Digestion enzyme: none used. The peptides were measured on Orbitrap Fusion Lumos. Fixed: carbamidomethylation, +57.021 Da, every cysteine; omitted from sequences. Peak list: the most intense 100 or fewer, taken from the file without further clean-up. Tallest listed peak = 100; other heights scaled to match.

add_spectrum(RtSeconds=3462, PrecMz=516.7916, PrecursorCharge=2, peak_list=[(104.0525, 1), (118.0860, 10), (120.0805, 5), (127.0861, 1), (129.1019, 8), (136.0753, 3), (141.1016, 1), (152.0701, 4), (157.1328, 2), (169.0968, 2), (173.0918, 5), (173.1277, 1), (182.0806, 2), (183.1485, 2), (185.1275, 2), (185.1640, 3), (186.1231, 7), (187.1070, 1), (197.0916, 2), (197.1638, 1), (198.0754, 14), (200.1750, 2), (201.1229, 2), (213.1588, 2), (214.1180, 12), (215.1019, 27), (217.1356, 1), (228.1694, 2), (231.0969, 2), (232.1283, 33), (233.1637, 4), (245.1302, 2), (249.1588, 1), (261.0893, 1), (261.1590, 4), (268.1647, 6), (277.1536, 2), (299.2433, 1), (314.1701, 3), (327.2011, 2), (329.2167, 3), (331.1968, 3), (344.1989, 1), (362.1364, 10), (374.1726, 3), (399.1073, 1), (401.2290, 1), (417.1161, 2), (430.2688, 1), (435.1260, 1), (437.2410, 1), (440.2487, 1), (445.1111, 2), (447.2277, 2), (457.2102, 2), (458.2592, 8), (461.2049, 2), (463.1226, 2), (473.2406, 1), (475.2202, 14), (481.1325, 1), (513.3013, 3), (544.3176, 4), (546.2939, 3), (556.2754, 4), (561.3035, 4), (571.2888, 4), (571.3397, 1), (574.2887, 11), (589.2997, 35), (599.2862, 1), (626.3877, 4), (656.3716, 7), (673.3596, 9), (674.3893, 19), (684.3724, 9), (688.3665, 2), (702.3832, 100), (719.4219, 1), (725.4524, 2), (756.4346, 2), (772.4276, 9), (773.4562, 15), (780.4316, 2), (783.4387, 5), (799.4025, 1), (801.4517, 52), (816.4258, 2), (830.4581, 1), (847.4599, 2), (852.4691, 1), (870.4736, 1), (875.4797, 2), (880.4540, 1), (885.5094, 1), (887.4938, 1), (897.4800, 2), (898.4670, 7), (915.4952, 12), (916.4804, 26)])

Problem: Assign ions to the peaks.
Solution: 104.05 immonium M, 118.09 y1, 173.13 internal VT-CO, 185.16 internal LV-CO, 200.18 a2, 201.12 internal VT, 213.16 internal LV, 214.12 y2-H2O, 215.10 y2-NH3, 217.14 internal ML-CO, 228.17 b2, 231.10 internal TE, 232.13 y2, 245.13 internal ML, 261.09 internal EM, 314.17 y3-NH3, 327.20 internal LVN, 329.22 b3, 331.20 y3, 344.20 internal MLV, 362.14 internal TEM, 374.17 internal EML, 401.23 b7++, 440.25 b4-H2O, 458.26 b4, 461.20 internal VTEM, 473.24 internal EMLV, 475.22 internal TEML, 561.30 a5, 571.29 b5-H2O, 589.30 b5, 674.39 a6, 684.37 b6-H2O, 702.38 b6, 773.46 a7, 783.44 b7-H2O, 801.45 b7, 887.49 a8, 897.48 b8-H2O, 898.47 b8-NH3, 915.50 b8

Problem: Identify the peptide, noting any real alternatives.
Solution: KVTEMLVNV (prob. 99%)

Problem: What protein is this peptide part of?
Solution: Protein phosphatase 3 catalytic subunit alpha (PPP3CA, Q08209, Homo sapiens), residues 360 to 368; the same sequence is also encoded elsewhere (other genes: 2).

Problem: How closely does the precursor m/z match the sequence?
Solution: Against the calculated m/z of 516.7915, the error is +0.1 ppm.

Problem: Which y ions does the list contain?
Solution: y1, y2 and y3.

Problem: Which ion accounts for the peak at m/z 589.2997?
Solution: The ion at m/z 589.2997 is b5, corresponding to the first 5 residues (KVTEM), charge 1+.